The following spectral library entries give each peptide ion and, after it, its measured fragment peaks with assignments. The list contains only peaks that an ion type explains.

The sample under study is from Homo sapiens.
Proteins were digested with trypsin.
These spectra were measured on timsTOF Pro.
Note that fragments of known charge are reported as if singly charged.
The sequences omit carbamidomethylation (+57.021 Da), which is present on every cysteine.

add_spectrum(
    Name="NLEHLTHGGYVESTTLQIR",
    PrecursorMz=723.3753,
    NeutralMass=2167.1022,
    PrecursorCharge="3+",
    peak_list=[(416.261, 0.031, "y3"), (480.237, 0.026, "b9++"), (529.346, 0.085, "y4"), (630.398, 0.038, "y5"), (730.879, 0.013, "y13++"), (731.444, 0.101, "y6"), (811.391, 0.023, "b15-H2O++"), (818.476, 0.185, "y7"), (845.423, 0.045, "b7"), (868.433, 0.020, "b16-NH3++"), (947.521, 0.258, "y8"), (1046.598, 0.026, "y9"), (1094.542, 0.128, "a10"), (1122.535, 0.219, "b10"), (1193.611, 0.027, "a11"), (1221.606, 0.150, "b11"), (1322.649, 0.054, "a12"), (1333.618, 0.020, "b12-NH3"), (1350.647, 0.113, "b12"), (1520.718, 0.050, "b14-H2O"), (1561.794, 0.020, "y14"), (1674.895, 0.031, "y15"), (1922.978, 0.013, "y17-H2O"), (1940.990, 0.112, "y17"), (2168.116, 1.000, "parent")]
)
Reliability: 0.99

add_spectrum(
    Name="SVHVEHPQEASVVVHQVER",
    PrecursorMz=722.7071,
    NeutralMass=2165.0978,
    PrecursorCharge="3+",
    peak_list=[(306.158, 0.319, "b3-H2O"), (324.165, 0.472, "b3"), (384.212, 0.328, "y6++"), (433.746, 0.190, "y7++"), (483.279, 0.140, "y8++"), (526.799, 0.147, "y9++"), (552.278, 0.369, "b5"), (592.281, 0.300, "b11-H2O++"), (668.345, 1.000, "y5"), (689.336, 0.314, "b6"), (767.416, 0.591, "y6"), (866.486, 0.921, "y7"), (1052.571, 0.136, "y9"), (1114.530, 0.624, "b10"), (1123.616, 0.226, "y10"), (1201.565, 0.822, "b11"), (1399.700, 0.339, "b13"), (1477.780, 0.655, "y13"), (1614.843, 0.533, "y14"), (1980.009, 0.885, "y17")]
)
Reliability: 0.99

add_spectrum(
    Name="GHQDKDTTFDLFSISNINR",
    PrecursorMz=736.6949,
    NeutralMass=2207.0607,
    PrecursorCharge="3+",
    peak_list=[(393.216, 0.055, "y7-H2O++"), (433.189, 0.051, "b8-H2O++"), (438.172, 0.055, "b4"), (515.739, 0.071, "b9++"), (603.320, 0.521, "y5"), (699.368, 0.060, "y6-NH3"), (716.411, 0.397, "y6"), (746.853, 0.074, "b13++"), (794.880, 0.158, "b14-NH3++"), (803.443, 0.996, "y7"), (950.507, 0.424, "y8"), (1007.494, 0.061, "y17++"), (1145.488, 0.508, "b10"), (1178.622, 0.054, "y10"), (1240.554, 0.107, "b11-H2O"), (1258.580, 0.367, "b11"), (1387.630, 0.160, "b12-H2O"), (1405.646, 0.613, "b12"), (1426.737, 0.051, "y12"), (1474.652, 0.142, "b13-H2O"), (2208.071, 1.000, "parent")]
)
Reliability: 0.99